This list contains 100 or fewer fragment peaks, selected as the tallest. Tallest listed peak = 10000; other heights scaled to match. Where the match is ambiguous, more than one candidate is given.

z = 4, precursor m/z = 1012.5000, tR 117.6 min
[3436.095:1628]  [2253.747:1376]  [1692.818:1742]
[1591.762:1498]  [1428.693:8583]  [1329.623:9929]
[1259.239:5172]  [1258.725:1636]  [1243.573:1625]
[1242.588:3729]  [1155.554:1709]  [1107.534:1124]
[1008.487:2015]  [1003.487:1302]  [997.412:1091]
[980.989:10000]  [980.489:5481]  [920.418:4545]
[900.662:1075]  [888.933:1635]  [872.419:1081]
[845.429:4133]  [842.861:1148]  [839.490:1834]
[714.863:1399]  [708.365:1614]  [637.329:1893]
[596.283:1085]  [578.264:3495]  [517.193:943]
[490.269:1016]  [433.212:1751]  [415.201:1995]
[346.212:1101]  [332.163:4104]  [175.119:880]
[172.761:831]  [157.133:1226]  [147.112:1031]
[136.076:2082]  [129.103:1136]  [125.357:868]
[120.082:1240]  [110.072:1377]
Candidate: PKMLDAEDIVNTARPDEKAIM(+15.99)TYVSSFYHAFSGAQK
Confidence: 60%
Not ruled out: PKM(+15.99)LDAEDIVNTARPDEKAIMTYVSSFYHAFSGAQK (30%)
These differ only in where the modification sits.
Interpreted peaks under the best match: {"immonium H": 110.072, "immonium F": 120.082, "y1-H2O": 129.103, "immonium Y": 136.076, "y1": 147.112, "int. AIM(+15.99)": 332.163, "y3": 346.212, "int. AIM(+15.99)T": 433.212, "y5": 490.269, "y6": 637.329, "y7": 708.365, "y13^2+": 714.863, "y8": 845.429, "y16^2+": 920.418, "b18-H2O^2+": 1003.487, "y9": 1008.487, "y10": 1155.554, "y11": 1242.588, "y12": 1329.623, "y13": 1428.693, "y14": 1591.762, "y15": 1692.818}

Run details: The biological material was derived from Homo sapiens. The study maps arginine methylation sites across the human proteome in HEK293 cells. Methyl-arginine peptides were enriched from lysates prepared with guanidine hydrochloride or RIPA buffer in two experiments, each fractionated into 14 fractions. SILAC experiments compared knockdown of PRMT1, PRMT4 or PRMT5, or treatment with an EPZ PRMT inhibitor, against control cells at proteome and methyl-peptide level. The sample: strain: HEK293; material: cells; fraction: 14. The fragments were produced by HCD.